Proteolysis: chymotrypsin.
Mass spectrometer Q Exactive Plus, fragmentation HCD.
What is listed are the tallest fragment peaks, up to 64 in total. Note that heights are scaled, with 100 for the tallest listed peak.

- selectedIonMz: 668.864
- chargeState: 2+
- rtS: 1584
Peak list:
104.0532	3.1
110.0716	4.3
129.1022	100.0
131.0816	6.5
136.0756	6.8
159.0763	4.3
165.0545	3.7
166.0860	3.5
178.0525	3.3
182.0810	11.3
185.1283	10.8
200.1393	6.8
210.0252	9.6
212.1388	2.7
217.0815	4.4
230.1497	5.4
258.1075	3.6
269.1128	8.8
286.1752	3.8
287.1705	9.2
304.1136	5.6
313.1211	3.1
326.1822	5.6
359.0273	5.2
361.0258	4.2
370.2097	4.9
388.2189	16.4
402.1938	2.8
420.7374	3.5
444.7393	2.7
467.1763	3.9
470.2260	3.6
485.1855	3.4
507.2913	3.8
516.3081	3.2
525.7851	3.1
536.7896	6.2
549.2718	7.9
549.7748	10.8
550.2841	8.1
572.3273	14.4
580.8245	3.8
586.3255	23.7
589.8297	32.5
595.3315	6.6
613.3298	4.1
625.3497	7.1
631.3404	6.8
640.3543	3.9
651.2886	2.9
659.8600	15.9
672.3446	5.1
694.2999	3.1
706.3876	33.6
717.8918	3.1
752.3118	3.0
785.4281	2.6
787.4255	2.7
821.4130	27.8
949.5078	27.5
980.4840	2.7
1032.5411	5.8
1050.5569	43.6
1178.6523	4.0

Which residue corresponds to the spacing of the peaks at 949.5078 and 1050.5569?
The peaks are 101.0491 apart, matching threonine (T) with residue mass 101.0477.

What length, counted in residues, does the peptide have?
The peptide is 12 residues long.

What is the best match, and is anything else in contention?
SAKTKDGVREVF
Match probability: 99%

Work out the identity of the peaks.
131.08 -> a2, 159.08 -> b2, 166.09 -> y1, 200.14 -> internal AK, 212.14 -> internal KT-H2O, 230.15 -> internal KT, 287.17 -> b3, 370.21 -> b4-H2O, 388.22 -> b4, 516.31 -> b5, 525.79 -> y9++, 536.79 -> b10++, 580.82 -> y10-H2O++, 586.33 -> b11++, 589.83 -> y10++, 613.33 -> b6-H2O, 625.35 -> y11++, 631.34 -> b6, 659.86 -> prec-H2O++, 706.39 -> y6, 787.43 -> b8, 821.41 -> y7, 949.51 -> y8, 1032.54 -> y9-H2O, 1050.56 -> y9, 1178.65 -> y10